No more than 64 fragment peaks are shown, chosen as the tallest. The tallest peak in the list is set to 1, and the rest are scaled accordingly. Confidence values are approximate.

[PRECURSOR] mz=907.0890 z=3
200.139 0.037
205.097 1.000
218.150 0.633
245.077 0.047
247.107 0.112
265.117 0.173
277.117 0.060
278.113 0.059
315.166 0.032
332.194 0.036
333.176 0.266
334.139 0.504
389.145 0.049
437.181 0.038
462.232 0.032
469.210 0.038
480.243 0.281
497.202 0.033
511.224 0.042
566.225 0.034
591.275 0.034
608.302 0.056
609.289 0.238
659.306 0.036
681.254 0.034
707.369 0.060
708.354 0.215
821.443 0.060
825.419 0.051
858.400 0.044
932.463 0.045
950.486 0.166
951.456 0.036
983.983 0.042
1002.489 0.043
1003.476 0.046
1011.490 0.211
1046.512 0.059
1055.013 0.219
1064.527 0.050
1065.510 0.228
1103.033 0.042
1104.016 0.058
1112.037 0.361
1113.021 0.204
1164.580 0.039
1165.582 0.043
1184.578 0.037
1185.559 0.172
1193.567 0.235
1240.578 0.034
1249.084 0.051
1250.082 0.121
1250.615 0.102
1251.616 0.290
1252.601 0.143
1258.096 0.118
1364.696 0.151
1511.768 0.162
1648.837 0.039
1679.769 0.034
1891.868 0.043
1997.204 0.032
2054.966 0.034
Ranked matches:
1. GFEYNSGTNTHFLSVDEIVEFN(deam)AK, probability 0.99
Modified residues: deamidation on N22 | Calculated monoisotopic mass: 2718.2449 Da | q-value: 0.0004 | Protein match: Polysaccharide biosynthesis protein CapD (Pden_0093, A1AY66) | Location: 307-330 | Organism: Paracoccus denitrificans | Precursor neutral mass: 2718.245 Da
Peak identities: y2-H2O = 200.14, b2 = 205.10, y2 = 218.15, internal-DE = 245.08, internal-FE = 277.12, internal-YN = 278.11, y3-H2O = 315.17, y3 = 333.18, b3 = 334.14, a4 = 469.21, y4 = 480.24, b4 = 497.20, y5-H2O = 591.28, y5 = 609.29, b6-NH3 = 681.25, y6 = 708.35, y7 = 821.44, y16++ = 932.46, y8 = 950.49, y18-H2O++ = 1002.49, y18++ = 1011.49, y19-NH3++ = 1046.51, y19++ = 1055.01, y9 = 1065.51, y20-H2O++ = 1103.03, y20++ = 1112.04, y10 = 1164.58, y10 13C = 1165.58, y21++ = 1193.57, y22-H2O++ = 1249.08, y11 = 1251.62, y22++ = 1258.10, y12 = 1364.70, y13 = 1511.77, y14 = 1648.84

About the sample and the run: Taxon: Paracoccus denitrificans SD1. Sample details: material: cells. Peptides were generated by digestion with trypsin. Acquisition details: instrument Orbitrap Exploris 480, fragmentation HCD.